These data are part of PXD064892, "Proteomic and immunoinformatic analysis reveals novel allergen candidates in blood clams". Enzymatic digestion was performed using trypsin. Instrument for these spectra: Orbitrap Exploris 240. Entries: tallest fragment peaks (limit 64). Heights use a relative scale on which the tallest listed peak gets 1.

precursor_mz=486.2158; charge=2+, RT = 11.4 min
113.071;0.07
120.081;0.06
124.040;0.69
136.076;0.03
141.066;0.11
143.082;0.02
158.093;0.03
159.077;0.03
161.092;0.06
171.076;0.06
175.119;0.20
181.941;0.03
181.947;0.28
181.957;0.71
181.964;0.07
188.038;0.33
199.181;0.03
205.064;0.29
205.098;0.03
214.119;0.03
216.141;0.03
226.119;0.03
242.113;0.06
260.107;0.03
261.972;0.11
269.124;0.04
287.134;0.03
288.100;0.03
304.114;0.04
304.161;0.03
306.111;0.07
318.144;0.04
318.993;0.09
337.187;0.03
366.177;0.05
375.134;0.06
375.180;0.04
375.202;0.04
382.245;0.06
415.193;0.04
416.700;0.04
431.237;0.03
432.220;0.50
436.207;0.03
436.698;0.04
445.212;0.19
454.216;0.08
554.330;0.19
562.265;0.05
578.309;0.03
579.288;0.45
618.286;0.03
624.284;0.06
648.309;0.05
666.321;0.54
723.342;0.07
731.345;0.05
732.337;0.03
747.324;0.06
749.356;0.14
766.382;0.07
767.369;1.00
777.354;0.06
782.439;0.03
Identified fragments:
| m/z | ion |
|---|---|
| 175.119 | y1 +R |
| 304.161 | y2 +Q[+0.9840] |
| 375.202 | y3 +A |
| 432.220 | y4 +G |
| 579.288 | y5 +F |
| 666.321 | y6 +S |
| 767.369 | y7 +T |
| 205.064 | b2 +GM[+15.9949] |
| 306.111 | b3 +T |
| 158.093 | y1-NH3 |
| 287.134 | y2-NH3 |
| 415.193 | y4-NH3 |
| 562.265 | y5-NH3 |
| 648.309 | y6-H2O |
| 749.356 | y7-H2O |
| 375.180 | y7-H2O^2 |
| 141.066 | b2-CH4SO |
| 242.113 | b3-CH4SO |
| 288.100 | b3-H2O |
| 375.134 | b4-H2O |
| 454.216 | p-CH4SO^2 |
| 205.098 | internal-FG |
| 120.081 | imm(F) |
Proposed peptide: GM[+15.9949]TSFGAQ[+0.9840]R - 99%
PTMs: oxidation on M2 and deamidation on Q8
Formula: C39H62N12O15S
Theoretical neutral mass: 970.4178 Da
Bonds covered: 7 of 8
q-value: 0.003
Neutral mass: 970.417 Da
Stretches of unproven order: G1-M2